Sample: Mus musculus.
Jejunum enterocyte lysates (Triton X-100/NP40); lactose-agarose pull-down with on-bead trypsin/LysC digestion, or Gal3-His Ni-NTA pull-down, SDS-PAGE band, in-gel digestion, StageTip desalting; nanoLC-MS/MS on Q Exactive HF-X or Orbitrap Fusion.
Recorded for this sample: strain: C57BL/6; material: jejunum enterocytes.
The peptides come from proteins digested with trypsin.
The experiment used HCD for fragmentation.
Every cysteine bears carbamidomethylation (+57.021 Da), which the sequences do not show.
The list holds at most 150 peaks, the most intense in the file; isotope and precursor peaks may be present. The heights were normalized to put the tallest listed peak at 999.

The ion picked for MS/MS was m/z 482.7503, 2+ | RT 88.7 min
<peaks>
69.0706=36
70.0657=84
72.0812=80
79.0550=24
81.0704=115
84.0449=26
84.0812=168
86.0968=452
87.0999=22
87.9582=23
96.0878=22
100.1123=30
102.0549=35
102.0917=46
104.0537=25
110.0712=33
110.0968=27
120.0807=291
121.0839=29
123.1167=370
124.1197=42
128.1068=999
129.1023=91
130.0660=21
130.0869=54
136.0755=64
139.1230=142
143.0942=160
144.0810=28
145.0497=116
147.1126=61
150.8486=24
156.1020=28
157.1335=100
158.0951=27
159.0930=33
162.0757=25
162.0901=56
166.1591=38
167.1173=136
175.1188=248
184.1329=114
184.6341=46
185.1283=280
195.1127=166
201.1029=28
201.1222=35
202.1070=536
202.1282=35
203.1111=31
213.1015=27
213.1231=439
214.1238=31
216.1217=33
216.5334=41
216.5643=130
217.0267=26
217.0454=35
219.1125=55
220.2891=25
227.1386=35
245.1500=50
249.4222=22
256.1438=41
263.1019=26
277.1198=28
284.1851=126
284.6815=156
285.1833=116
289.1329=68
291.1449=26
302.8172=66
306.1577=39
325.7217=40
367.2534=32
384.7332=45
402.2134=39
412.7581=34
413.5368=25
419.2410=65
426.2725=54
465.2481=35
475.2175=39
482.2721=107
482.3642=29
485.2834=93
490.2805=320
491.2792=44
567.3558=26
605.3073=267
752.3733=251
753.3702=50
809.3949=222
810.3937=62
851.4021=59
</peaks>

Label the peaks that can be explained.
175.1188 (y(1) +R), 306.1577 (y(2) +M), 419.2410 (y(3) +I), 490.2805 (y(4) +A), 605.3073 (y(5) +D), 752.3733 (y(6) +F), 809.3949 (y(7) +G), 156.1020 (b(1) +[Acetyl]-I), 213.1231 (b(2) +G), 475.2175 (b(4) +FD), 289.1329 (y(2)-NH3), 402.2134 (y(3)-NH3), 195.1127 (b(2)-H2O), 128.1068 (a(1)), 185.1283 (a(2)), 263.1019 (internal-FD), 86.0968 (imm(L/I)), 104.0537 (imm(M)), 120.0807 (imm(F)), 87.0999 (imm(L/I) isotope), 121.0839 (imm(F) isotope), 214.1238 (b(2) isotope), 491.2792 (y(4) isotope), 753.3702 (y(6) isotope), 810.3937 (y(7) isotope)

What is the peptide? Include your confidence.
[Acetyl]-IGFDAIMR, 85%

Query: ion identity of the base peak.
The ion a(1) gives the peak at m/z 128.1068; it corresponds to the first residue (I), charge 1+, minus CO.

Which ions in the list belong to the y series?
y1, y2, y3, y4, y5, y6 and y7.

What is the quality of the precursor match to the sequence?
Error +1.3 ppm vs. calculated m/z 482.7497.

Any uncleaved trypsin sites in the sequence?
No.